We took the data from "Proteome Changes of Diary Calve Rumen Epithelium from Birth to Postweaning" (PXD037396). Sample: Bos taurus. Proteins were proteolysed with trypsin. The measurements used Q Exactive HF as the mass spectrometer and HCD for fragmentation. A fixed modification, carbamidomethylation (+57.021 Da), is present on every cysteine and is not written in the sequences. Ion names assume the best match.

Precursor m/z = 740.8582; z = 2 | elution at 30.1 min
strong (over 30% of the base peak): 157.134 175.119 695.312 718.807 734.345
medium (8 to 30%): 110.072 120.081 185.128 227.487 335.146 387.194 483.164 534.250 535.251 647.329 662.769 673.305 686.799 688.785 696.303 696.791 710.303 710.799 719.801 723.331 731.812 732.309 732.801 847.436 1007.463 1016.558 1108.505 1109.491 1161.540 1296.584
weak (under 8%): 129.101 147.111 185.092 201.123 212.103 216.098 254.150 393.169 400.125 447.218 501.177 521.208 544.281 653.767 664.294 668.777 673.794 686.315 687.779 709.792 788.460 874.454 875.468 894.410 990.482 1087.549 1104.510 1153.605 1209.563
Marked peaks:
157.134 → a2
175.119 → y1
185.128 → b2
254.150 → b3-H2O
387.194 → y3
734.345 → y6
847.436 → y7
1007.463 → y8
1108.505 → y9
1209.563 → y10
1296.584 → y11
Candidate peptides:
- AISTTCIPSYPDR (confident)
PTMs: only the fixed ones; Formula: C63H101N17O22S; Calculated monoisotopic mass: 1479.7028 Da; Share of listed intensity explained: 31%; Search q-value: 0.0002; Protein match: Phosducin-like protein 3 (PDCL3, Q0VCW8); Protein positions: 150-162; Taxon: Bos taurus; Observed mass: 1479.702 Da; Residues whose order the peaks leave open: A1-I2, P8-Y10, P11-D12